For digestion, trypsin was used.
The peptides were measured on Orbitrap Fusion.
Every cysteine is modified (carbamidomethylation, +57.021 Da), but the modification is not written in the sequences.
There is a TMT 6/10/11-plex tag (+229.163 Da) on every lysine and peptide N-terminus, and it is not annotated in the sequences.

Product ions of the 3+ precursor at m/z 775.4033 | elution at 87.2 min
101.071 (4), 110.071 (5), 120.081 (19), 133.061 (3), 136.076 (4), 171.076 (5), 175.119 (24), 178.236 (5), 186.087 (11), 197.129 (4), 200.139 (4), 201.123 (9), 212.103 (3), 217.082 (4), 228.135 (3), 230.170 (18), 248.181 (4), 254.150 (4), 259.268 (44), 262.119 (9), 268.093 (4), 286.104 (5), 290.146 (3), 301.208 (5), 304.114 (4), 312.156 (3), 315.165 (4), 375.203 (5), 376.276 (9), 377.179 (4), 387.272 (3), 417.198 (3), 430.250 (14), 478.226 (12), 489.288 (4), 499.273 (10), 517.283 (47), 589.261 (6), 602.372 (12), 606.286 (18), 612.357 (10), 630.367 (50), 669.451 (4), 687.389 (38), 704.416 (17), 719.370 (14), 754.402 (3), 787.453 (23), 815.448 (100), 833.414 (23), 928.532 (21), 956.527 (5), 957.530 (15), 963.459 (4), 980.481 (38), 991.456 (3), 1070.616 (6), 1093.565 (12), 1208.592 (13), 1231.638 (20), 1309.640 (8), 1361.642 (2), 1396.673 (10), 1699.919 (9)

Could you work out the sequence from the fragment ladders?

For precursor m/z 775.4033 and charge 3+: neutral mass 2323.188 Da.

In the y series, reading runs from the C-terminus and begins at water plus a proton (19.018):
y1 175.119: +156.101 = R
y2 290.146: +115.027 = D
y3 377.179: +87.033 = S
y4 478.226: +101.047 = T
y5 606.286: +128.060 = Q
y6 719.370: +113.084 = L/I
y7 833.414: +114.044 = N
y8 980.481: +147.067 = F
y9 1093.565: +113.084 = L/I
y10 1208.592: +115.027 = D
y11 1309.640: +101.048 = T
y12 1396.673: +87.033 = S
How far from the last y ion to MH+? 927.52 = a gap of unknown composition

Reading the b ions from the N-terminus, with a proton (1.007) as the start:
b1 301.208: +300.201 = A with the terminal +229.16
b2 430.250: +129.042 = E
b3 517.283: +87.033 = S
b4 630.367: +113.084 = L/I
b5 687.389: +57.022 = G
b6 815.448: +128.059 = Q
b7 928.532: +113.084 = L/I
b(n) 1231.638: +303.106 = a gap of unknown composition

Sequence matched: AESIGQLSTDIFNIQTSDR (theoretical mass 2323.186 Da). The ladders do not distinguish L from I.

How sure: 99%
Annotated peaks: 101.07: immonium Q, 120.08: immonium F, 175.12: y1, 186.09: internal GQ, 200.14: internal NI-CO, 201.12: internal SI, 217.08: internal ES, 228.14: internal NI, 230.17: tag ion, 262.12: internal FN, 286.10: internal STD-H2O, 290.15: y2, 301.21: b1, 304.11: internal STD, 375.20: internal IFN, 377.18: y3, 417.20: internal LSTD, 430.25: b2, 478.23: y4, 489.29: a3, 499.27: b3-H2O, 517.28: b3, 589.26: y5-NH3, 602.37: a4, 606.29: y5, 612.36: b4-H2O, 630.37: b4, 687.39: b5, 719.37: y6, 787.45: a6, 815.45: b6, 833.41: y7, 928.53: b7, 963.46: y8-NH3, 980.48: y8, 1093.57: y9, 1208.59: y10, 1231.64: b10, 1309.64: y11, 1396.67: y12